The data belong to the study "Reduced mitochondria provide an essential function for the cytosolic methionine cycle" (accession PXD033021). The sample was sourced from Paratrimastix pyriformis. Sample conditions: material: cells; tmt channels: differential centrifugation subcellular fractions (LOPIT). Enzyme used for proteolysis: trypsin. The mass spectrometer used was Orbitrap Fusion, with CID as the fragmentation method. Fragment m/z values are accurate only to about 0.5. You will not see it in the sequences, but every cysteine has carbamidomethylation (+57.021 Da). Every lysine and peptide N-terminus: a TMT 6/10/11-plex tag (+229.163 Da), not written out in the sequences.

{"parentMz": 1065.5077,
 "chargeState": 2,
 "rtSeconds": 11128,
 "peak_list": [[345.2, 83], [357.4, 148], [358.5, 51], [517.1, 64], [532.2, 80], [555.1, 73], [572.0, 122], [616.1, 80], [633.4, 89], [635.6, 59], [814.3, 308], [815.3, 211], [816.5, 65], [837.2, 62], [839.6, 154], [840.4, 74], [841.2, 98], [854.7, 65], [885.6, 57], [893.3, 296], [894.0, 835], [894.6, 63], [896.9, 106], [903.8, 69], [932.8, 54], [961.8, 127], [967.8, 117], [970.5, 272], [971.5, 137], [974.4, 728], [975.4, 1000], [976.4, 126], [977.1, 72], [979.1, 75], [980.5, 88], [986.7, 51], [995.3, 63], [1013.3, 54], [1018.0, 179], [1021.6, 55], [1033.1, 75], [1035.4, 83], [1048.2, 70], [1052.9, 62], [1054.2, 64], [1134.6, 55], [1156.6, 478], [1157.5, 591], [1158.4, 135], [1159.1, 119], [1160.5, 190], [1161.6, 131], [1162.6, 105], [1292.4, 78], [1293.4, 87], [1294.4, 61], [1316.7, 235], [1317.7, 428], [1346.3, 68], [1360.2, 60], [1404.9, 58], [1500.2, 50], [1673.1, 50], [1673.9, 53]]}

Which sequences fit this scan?
DPIGNIMWCPMQLYY
Match probability: 98%

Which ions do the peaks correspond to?
814.3 (y6), 974.4 (y7), 1160.5 (y8), 839.6 (b6), 970.5 (b7), 1156.6 (b8), 1316.7 (b9), 345.2 (y2 or b1), 971.5 (b7 isotope), 1161.6 (y8 isotope)

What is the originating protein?
Class I SAM-dependent methyltransferase (PAPYR_8574, A0ABQ8UD19), residues 119 to 133.

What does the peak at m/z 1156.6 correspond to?
Identity of m/z 1156.6: b8 - the first 8 residues (DPIGNIMW), charge 1+.

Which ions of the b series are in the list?
b6, b7, b8 and b9.

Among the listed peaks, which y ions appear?
y6, y7 and y8.